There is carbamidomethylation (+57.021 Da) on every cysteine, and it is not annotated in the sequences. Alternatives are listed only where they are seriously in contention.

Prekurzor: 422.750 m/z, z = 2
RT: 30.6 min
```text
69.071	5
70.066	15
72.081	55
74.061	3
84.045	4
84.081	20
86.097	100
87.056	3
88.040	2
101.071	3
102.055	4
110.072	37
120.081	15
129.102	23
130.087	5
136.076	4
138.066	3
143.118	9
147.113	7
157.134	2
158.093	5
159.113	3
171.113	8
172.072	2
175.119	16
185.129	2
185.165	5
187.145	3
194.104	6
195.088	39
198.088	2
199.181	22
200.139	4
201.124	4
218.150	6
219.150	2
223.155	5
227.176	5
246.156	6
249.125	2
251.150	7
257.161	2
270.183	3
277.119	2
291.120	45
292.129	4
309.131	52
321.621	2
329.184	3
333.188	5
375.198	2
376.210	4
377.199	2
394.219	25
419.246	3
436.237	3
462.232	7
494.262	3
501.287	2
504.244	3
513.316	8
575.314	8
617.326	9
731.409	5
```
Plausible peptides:
#1 IGVLEASR | 0.99
Mods: none | Formula: C36H65N11O12 | Calculated mass: 843.4814 Da | Intensity explained: 35% | Source protein: Lrp/AsnC family transcriptional regulator (OGH68_13305, A0ABY6I5U5) | Position in protein: 20-27 | Taxon: Streptomyces peucetius
Fragment assignments: imm. V 72.081; imm. E-H2O 84.045; imm. L/I 86.097; imm. E 102.055; a2 143.118; y1-NH3 158.093; b2 171.113; y1 175.119; b3 270.183; y6-NH3++ 329.184; y3 333.188; y4 462.232; y5 575.314; y7 731.409

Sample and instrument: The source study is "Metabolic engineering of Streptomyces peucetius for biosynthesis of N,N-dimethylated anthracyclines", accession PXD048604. The sample originates from Streptomyces peucetius subsp. caesius. The digest was prepared with trypsin. Instrument used: Q Exactive HF. Fragmentation used: HCD.